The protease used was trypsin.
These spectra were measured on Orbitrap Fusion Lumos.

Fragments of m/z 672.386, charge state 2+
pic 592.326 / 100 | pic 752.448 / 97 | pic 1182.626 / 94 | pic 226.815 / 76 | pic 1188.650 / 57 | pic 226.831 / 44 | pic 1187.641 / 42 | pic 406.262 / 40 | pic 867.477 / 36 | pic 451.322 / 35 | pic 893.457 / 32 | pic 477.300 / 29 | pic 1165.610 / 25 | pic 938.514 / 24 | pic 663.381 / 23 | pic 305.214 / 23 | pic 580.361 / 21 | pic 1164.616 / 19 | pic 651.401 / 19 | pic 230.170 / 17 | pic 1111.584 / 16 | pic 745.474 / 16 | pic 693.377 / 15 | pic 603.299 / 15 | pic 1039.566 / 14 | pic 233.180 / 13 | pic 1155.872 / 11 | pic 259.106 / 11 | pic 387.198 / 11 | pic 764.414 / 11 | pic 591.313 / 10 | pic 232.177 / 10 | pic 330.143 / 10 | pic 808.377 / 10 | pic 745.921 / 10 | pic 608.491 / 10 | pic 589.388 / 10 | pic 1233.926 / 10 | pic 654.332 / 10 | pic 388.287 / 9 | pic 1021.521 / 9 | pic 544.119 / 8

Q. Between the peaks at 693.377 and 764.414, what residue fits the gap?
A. The interval measures 71.037 and matches alanine (A), residue mass 71.037.

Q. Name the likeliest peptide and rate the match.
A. (+304.21)-TADTAEK(+304.21)
Estimated confidence: very strong

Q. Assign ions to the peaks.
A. {"tag ion": 305.214, "b1": 406.262, "y1": 451.322, "b2": 477.300, "y2": 580.361, "b3": 592.326, "y3": 651.401, "precursor-18^2": 663.381, "b4": 693.377, "y4": 752.448, "b5": 764.414, "y5": 867.477, "b6": 893.457, "y6": 938.514}

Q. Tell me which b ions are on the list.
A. b1, b2, b3, b4, b5 and b6.